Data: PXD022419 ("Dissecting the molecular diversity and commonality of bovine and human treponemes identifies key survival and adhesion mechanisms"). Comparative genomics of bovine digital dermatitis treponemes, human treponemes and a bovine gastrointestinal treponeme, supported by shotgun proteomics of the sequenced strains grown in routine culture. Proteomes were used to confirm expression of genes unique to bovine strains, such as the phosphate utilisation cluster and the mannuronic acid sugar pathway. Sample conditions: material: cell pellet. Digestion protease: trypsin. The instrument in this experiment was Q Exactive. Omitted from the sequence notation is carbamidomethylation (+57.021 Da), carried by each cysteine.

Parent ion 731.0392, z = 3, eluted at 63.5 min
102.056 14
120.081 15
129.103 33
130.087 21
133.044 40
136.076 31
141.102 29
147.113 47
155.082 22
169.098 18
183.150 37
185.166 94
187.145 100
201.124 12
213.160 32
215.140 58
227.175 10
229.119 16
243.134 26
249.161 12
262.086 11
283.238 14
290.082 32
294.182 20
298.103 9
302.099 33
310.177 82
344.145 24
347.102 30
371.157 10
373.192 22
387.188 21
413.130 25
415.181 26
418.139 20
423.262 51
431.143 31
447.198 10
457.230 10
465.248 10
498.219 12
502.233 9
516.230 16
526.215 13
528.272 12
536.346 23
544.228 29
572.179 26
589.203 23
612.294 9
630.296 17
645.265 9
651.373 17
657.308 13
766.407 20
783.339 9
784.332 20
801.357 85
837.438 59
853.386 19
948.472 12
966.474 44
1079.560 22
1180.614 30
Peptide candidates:
#1 LVCEGANGPITLEADDILYK, probability 99%
Modifications: only the fixed ones
Elemental formula: C96H155N23O33S
Theoretical neutral mass: 2190.0878 Da
Mass error: +3.6 ppm
Matched intensity: 76%
Matched peaks:
102.056 14 imm(E)
120.081 15 ?
129.103 33 y1-H2O
130.087 21 y1-NH3
133.044 40 imm(C(cam))
136.076 31 imm(Y)
141.102 29 ?
147.113 47 y1
155.082 22 int GP
169.098 18 ?
183.150 37 ?
185.166 94 a2
187.145 100 int IT-CO
201.124 12 int DI-CO
213.160 32 b2
215.140 58 int IT
227.175 10 int IL
229.119 16 int DI
243.134 26 int LE
249.161 12 ?
262.086 11 int CE-CO
283.238 14 ?
290.082 32 int CE
294.182 20 ?
298.103 9 ?
302.099 33 int ADD
310.177 82 y2
344.145 24 int DDI
347.102 30 int CEG
371.157 10 ?
373.192 22 b3
387.188 21 ?
413.130 25 ?
415.181 26 int ADDI
418.139 20 int CEGA
423.262 51 y3
431.143 31 int EADD
447.198 10 ?
457.230 10 int DDIL
465.248 10 ?
498.219 12 ?
502.233 9 b4
516.230 16 ?
526.215 13 ?
528.272 12 ?
536.346 23 y4
544.228 29 ?
572.179 26 ?
589.203 23 ?
612.294 9 ?
630.296 17 b6
645.265 9 ?
651.373 17 y5
657.308 13 ?
766.407 20 y6
783.339 9 b8-H2O
784.332 20 b8-NH3
801.357 85 b8
837.438 59 y7
853.386 19 ?
948.472 12 y8-H2O
966.474 44 y8
1079.560 22 y9
1180.614 30 y10